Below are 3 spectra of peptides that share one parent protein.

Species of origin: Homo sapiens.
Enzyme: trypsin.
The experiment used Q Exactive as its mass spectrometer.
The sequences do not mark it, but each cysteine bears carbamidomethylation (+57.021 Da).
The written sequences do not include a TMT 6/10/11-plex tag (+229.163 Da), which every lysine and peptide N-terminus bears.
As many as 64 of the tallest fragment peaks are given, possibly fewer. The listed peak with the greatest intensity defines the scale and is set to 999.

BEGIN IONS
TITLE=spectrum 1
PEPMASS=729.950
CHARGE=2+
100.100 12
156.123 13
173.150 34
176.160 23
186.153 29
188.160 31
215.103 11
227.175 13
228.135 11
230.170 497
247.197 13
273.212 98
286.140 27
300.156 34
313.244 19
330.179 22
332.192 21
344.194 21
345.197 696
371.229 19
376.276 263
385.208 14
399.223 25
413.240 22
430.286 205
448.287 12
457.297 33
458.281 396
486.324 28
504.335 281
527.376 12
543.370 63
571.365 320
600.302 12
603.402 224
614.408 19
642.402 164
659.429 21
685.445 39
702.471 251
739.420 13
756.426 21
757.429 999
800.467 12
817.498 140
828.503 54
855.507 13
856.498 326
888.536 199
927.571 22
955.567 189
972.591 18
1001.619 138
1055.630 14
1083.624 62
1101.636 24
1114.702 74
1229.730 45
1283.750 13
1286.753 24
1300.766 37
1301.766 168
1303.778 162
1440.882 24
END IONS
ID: DILADVVQK (0.99)
Ion assignments:
376.276,y1
504.335,y2
603.402,y3
702.471,y4
817.498,y5
888.536,y6
1001.619,y7
1114.702,y8
345.197,b1
458.281,b2
571.365,b3
642.402,b4
757.429,b5
856.498,b6
955.567,b7
1083.624,b8
486.324,y2-H2O
685.445,y4-NH3
800.467,y5-NH3
739.420,b5-H2O
430.286,a2
543.370,a3
614.408,a4
828.503,a6
927.571,a7
1055.630,a8
215.103,int. DV
227.175,int. IL
228.135,int. VQ
286.140,int. ADV
300.156,int. LAD
385.208,int. ADVV
399.223,int. LADV
413.240,int. ILAD
230.170,cleaved tag

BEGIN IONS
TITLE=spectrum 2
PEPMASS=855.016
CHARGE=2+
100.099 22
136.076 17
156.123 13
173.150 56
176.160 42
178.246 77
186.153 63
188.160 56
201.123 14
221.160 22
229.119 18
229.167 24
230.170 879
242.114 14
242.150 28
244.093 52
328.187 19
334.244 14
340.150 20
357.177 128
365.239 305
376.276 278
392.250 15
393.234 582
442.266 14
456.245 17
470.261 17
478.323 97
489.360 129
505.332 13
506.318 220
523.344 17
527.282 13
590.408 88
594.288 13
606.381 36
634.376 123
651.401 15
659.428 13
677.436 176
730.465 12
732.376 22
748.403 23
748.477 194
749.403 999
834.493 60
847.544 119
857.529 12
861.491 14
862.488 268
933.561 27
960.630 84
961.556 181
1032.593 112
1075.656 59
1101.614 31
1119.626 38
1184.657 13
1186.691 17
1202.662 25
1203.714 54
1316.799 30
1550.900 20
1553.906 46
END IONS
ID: YIQDIVASTLK (0.99)
Ion assignments:
376.276,y1
489.360,y2
590.408,y3
677.436,y4
748.477,y5
847.544,y6
960.630,y7
1075.656,y8
1203.714,y9
1316.799,y10
393.234,b1
506.318,b2
634.376,b3
749.403,b4
862.488,b5
961.556,b6
1032.593,b7
1119.626,b8
659.428,y4-H2O
730.465,y5-H2O
1186.691,y9-NH3
732.376,b4-NH3
1101.614,b8-H2O
1202.662,b9-H2O
365.239,a1
478.323,a2
606.381,a3
834.493,a5
933.561,a6
201.123,int. DI-CO
229.119,int. DI
242.150,int. IQ
244.093,int. QD
328.187,int. DIV
357.177,int. IQD
456.245,int. QDIV
470.261,int. IQDI
136.076,Y immonium
230.170,cleaved tag

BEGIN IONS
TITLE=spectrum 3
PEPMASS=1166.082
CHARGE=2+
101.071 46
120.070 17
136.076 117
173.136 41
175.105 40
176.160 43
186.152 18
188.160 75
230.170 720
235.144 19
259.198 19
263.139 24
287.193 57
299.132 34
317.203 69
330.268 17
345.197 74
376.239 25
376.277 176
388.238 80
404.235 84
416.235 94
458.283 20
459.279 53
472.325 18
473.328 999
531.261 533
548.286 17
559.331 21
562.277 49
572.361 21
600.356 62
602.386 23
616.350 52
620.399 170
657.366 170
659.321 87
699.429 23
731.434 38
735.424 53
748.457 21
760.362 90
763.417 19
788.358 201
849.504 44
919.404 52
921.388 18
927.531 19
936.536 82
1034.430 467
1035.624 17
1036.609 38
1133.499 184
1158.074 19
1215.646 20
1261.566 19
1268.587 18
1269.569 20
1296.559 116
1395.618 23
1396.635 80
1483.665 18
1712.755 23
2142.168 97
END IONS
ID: GEDQEMDVYVSTQFPK (0.99)
Ion assignments:
376.277,y1
473.328,y2
620.399,y3
748.457,y4
849.504,y5
936.536,y6
287.193,b1
416.235,b2
531.261,b3
659.321,b4
788.358,b5
919.404,b6
1034.430,b7
1133.499,b8
1296.559,b9
1395.618,b10
602.386,y3-H2O
731.434,y4-NH3
259.198,a1
388.238,a2
235.144,int. VY-CO
263.139,int. VY
101.071,Q immonium
136.076,Y immonium
230.170,cleaved tag

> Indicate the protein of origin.
Aldehyde oxidase (AOX1, Q06278).

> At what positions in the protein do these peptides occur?
DILADVVQK (317-325), GEDQEMDVYVSTQFPK (764-779), YIQDIVASTLK (780-790).

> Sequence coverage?
Covered residues: 36/1338 (3%).